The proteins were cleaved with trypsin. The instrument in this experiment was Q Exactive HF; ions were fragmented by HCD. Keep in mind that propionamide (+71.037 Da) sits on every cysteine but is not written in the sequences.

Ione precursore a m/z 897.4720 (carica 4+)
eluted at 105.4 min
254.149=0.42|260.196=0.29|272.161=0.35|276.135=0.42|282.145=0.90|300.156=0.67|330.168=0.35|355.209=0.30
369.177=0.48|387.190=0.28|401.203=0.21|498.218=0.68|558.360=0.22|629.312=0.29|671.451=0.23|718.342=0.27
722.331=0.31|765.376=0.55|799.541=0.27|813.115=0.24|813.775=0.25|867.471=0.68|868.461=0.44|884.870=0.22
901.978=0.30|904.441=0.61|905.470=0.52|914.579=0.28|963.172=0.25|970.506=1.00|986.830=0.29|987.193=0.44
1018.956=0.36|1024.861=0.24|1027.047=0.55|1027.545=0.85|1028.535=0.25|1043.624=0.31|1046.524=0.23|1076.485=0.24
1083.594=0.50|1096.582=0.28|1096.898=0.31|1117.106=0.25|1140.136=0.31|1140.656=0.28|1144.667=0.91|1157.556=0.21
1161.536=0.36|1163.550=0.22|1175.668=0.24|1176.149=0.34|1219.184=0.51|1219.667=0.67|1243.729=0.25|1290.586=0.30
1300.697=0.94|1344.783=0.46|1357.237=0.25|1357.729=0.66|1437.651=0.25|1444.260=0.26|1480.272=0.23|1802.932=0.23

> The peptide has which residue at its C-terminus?
Lysine, K.

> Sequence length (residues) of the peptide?
A total of 32 residues.

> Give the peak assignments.
260.196	y2 +IK
558.360	y5 +NAL
671.451	y6 +I
799.541	y7 +K
914.579	y8 +D
1043.624	y9 +E
1144.667	y10 +T
1243.729	y11 +V
1344.783	y12 +T
1802.932	y16
901.978	y16(2+)
970.506	y17(2+) +H
1027.047	y18(2+) +L
1083.594	y19(2+) +I
1140.136	y20(2+) +L
1175.668	y21(2+) +A
1219.184	y22(2+) +S
813.115	y22(3+)
1300.697	y23(2+) +Y
867.471	y23(3+)
1357.237	y24(2+) +I
1444.260	y25(2+) +C
963.172	y25(3+)
1096.582	y29(3+)
300.156	b3 +[Acetyl]-ASV
387.190	b4 +S
629.312	b6 +EL
282.145	b3-H2O
369.177	b4-H2O
498.218	b5-H2O
1290.586	b12-H2O
1163.550	b21-H2O(2+)
272.161	a3
330.168	internal SEL
401.203	internal SELA
1027.545	y18(2+) 13C
1357.729	y24(2+) 13C

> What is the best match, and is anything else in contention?
[Acetyl]-ASVSELACIYSALILHDDEVTVTEDKINALIK
Reliability: 99%

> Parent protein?
Large ribosomal subunit protein P1 (RPLP1, P05386), residues 2 to 33.

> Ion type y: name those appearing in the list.
y2, y5, y6, y7, y8, y9, y10, y11, y12, y16, y17, y18, y19, y20, y21, y22, y23, y24, y25 and y29.